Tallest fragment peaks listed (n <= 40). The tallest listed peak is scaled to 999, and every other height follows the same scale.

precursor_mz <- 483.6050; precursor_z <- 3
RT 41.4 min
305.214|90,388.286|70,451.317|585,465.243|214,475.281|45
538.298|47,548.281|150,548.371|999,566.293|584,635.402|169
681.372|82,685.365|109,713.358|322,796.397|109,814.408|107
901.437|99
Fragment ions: 305.214 [intact tag]; 451.317 [y1]; 465.243 [b1]; 538.298 [a2]; 548.281 [b2-H2O]; 548.371 [y2]; 566.293 [b2]; 635.402 [y3]; 685.365 [a3]; 713.358 [b3]; 796.397 [b4-H2O]; 814.408 [b4]; 901.437 [b5]
Candidate: (+304.21)-C(+57.02)TFTSPK(+304.21) - firm
Mods: a TMTpro tag on the N-terminus, carbamidomethylation on C1 and a TMTpro tag on K7 | Chemical formula: C52[13C]14H107N11[15N]4O18S | Precursor error: -4.0 ppm | Share of listed intensity explained: 95% | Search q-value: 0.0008 | From protein: Protein wntless homolog (WLS, Q5T9L3) | Residues: 162-168

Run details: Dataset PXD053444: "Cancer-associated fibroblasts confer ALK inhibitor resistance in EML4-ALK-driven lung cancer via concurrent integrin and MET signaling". The sample under study is from Homo sapiens. The sample: run type: fraction series; extract: whole proteome (no phospho-enrichment); tmt channels: vehicle (DMSO) or ALK inhibitor (AL1), monoculture or coculture with fibroblasts, 4 replicates each; fraction: 19. The digest was prepared with trypsin. Instrument: Q Exactive.